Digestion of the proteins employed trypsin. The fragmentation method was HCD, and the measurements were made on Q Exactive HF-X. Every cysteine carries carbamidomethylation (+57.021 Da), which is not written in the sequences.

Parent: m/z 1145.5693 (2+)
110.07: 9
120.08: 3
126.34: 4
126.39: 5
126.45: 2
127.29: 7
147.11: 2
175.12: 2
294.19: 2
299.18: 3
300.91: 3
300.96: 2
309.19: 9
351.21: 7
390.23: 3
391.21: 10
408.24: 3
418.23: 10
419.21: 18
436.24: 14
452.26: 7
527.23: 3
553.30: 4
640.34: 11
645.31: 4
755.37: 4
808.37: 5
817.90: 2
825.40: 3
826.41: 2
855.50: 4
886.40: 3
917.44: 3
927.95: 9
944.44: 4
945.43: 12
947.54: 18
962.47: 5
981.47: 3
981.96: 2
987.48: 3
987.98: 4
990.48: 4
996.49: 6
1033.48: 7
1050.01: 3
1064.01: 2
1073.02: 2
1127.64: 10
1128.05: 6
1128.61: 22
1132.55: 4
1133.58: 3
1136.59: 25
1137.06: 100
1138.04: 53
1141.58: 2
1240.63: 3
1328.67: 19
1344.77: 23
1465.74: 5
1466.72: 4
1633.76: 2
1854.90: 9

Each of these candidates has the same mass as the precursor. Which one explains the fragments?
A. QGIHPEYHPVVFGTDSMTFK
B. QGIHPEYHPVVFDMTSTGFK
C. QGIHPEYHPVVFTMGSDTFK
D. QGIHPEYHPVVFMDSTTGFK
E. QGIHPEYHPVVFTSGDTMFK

D, that is, QGIHPEYHPVVFMDSTTGFK. Matched fragment ions of the b and y series: 13 for A, 16 for B, 13 for C, 18 for D and 13 for E.

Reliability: 99%
Fragment matches: 147.11 = y1, 294.19 = y2, 351.21 = y3, 452.26 = y4, 553.30 = y5, 640.34 = y6, 755.37 = y7, 886.40 = y8, 1033.48 = y9, 1132.55 = y10, 1328.67 = y12, 1465.74 = y13, 1854.90 = y16, 927.95 = y16++, 996.49 = y17++, 299.18 = b3, 436.24 = b4, 825.40 = b7, 962.47 = b8, 987.48 = y17-H2O++, 1073.02 = y19-NH3++, 418.23 = b4-H2O, 419.21 = b4-NH3, 645.31 = b6-NH3, 808.37 = b7-NH3, 945.43 = b8-NH3, 1240.63 = b11-NH3, 1633.76 = b14-NH3, 1064.01 = b19-NH3++, 408.24 = a4, 1137.06 = p-NH3++, 527.23 = int. HPEY, 110.07 = Imm-H, 120.08 = Imm-F, 987.98 = y17-H2O++ iso1